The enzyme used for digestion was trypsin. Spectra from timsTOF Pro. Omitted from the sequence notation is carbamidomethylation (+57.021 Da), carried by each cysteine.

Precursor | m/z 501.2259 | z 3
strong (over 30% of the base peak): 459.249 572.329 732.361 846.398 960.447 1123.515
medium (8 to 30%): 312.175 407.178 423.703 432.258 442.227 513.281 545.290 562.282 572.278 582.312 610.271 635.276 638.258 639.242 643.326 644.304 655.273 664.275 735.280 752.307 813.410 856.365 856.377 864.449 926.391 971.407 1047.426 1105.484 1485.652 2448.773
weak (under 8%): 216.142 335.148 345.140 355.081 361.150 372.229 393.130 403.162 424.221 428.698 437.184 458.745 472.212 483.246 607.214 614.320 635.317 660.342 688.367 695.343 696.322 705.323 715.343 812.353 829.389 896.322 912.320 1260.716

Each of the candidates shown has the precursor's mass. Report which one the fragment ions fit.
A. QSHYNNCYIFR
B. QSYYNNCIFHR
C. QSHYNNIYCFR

B (QSYYNNCIFHR). b and y ions matched in the spectrum: 1 for A, 9 for B and 1 for C.

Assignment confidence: near certain, 99%
Annotated peaks: y2 at 312.175; y3 at 459.249; y4 at 572.329; y5 at 732.361; y6 at 846.398; y6^2+ at 423.703; y7 at 960.447; y8 at 1123.515; b10^2+ at 664.275; y3-NH3 at 442.227; y5-NH3 at 715.343; y6-NH3 at 829.389; y7-NH3^2+ at 472.212; y9-NH3^2+ at 635.276; b3-H2O at 361.150; b5-H2O at 638.258; b5-NH3 at 639.242; b6-H2O at 752.307; b7-H2O at 912.320; b10-H2O^2+ at 655.273